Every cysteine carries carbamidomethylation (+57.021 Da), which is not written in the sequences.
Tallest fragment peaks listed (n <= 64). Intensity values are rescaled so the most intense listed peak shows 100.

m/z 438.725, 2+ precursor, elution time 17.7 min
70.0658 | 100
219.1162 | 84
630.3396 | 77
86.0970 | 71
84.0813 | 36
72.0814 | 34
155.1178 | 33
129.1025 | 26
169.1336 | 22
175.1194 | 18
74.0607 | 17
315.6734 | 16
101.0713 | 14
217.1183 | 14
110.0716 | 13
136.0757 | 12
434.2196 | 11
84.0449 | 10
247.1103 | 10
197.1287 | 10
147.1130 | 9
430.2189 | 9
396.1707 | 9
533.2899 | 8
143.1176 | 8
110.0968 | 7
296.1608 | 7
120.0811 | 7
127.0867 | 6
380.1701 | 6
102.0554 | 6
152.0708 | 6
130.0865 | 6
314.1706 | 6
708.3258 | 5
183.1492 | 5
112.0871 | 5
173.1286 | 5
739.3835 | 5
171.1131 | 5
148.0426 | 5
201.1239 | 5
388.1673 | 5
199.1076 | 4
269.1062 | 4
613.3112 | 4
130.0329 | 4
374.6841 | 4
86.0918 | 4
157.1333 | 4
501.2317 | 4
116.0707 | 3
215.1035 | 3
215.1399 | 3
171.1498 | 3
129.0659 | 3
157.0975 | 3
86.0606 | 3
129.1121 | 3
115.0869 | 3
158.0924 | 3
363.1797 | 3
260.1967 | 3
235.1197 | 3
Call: M[Oxidation]VPVVCR
Estimated probability: 0.98
Molecular formula: C36H65N11O10S2; Calculated mass: 875.4357 Da; Backbone bonds with an ion: 4 of 6; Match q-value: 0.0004; Protein match: Large ribosomal subunit protein uL2 (rplB, B0MGU0); Protein's organism: Anaerostipes caccae; Observed mass: 875.435 Da
Ions assigned:
175.12 → y1
434.22 → y3
533.29 → y4
630.34 → y5
315.67 → y5^2
247.11 → b2
158.09 → y1-NH3
613.31 → y5-NH3
219.12 → a2
169.13 → VP-CO internal
197.13 → VP internal
70.07 → Imm-P
72.08 → Imm-V
112.09 → Imm-R-NH3
129.11 → Imm-R

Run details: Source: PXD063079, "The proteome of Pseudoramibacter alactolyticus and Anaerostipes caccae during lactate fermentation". The study covers Anaerostipes caccae and Pseudoramibacter alactolyticus. Sample details: material: cells; time: mid-exponential phase. Proteins were cut into peptides with trypsin. Fragmentation by HCD; spectra measured on Q Exactive.